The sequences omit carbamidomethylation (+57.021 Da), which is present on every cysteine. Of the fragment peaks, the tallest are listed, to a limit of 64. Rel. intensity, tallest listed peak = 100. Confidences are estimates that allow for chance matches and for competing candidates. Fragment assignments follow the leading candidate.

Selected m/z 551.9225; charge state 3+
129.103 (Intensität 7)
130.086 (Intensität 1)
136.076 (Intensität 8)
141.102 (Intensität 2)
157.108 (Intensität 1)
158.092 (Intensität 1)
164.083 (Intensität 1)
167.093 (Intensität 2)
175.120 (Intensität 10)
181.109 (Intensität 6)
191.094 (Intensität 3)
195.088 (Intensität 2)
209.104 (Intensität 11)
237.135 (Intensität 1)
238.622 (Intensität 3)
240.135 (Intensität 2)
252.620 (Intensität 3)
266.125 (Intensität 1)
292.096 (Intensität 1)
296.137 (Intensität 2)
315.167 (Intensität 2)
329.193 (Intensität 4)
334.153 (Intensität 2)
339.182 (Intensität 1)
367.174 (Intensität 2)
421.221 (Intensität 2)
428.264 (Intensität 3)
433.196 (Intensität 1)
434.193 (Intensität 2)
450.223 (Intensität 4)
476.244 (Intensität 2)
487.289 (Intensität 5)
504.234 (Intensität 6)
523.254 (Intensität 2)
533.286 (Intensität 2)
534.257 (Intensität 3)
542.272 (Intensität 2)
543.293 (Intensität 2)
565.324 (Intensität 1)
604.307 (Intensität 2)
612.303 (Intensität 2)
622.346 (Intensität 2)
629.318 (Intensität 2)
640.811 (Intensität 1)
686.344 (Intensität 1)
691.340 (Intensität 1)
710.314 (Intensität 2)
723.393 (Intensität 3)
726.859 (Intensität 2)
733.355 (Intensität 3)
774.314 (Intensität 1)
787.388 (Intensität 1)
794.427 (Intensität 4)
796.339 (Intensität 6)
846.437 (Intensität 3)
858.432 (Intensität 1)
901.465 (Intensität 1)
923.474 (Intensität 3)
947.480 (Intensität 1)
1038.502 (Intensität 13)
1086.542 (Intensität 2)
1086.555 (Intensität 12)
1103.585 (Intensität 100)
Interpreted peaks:
| m/z | ion |
|---|---|
| 175.120 | y(1) +R |
| 421.221 | y(3) +VM[Oxidation] |
| 629.318 | y(5) +HA |
| 315.167 | y(5)++ |
| 686.344 | y(6) +G |
| 787.388 | y(7) +T |
| 858.432 | y(8) +A |
| 209.104 | b(2) +HA |
| 367.174 | b(4) +TG |
| 504.234 | b(5) +H |
| 252.620 | b(5)++ |
| 334.153 | b(6)++ +Y |
| 796.339 | b(7) +E |
| 434.193 | b(8)++ +A |
| 157.108 | y(1)-H2O |
| 158.092 | y(1)-NH3 |
| 428.264 | y(4)-CH4SO |
| 565.324 | y(5)-CH4SO |
| 622.346 | y(6)-CH4SO |
| 723.393 | y(7)-CH4SO |
| 794.427 | y(8)-CH4SO |
| 923.474 | y(9)-CH4SO |
| 1086.542 | y(10)-CH4SO |
| 191.094 | b(2)-H2O |
| 181.109 | a(2) |
| 339.182 | a(4) |
| 266.125 | int GHA |
| 296.137 | int TGH |
| 136.076 | immonium Y |
Peptide candidates:
* HATGHYEATGHAVM[Oxidation]R (99%)
Formula: C69H104N24O22S
Monoisotopic mass: 1652.7478 Da
Precursor error: -1.3 ppm
Explained intensity: 33%
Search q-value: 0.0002
Protein: Zn-finger protein (SRIMR7_13240, A0ABY3Z3R7)
Protein positions: 66-80
Precursor neutral mass: 1652.746 Da
Residues whose order the peaks leave open: H1-A2, T3-G4, H11-A12, V13-M14

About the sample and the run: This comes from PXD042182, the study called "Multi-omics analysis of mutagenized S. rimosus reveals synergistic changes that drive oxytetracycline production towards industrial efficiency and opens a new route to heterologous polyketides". The sample comes from Streptomyces rimosus subsp. rimosus. Conditions of this sample: material: cells. Peptides were generated by digestion with trypsin. The peptides were measured on Q Exactive HF. Fragment peaks have been charge-reduced to 1+ wherever their charge could be determined.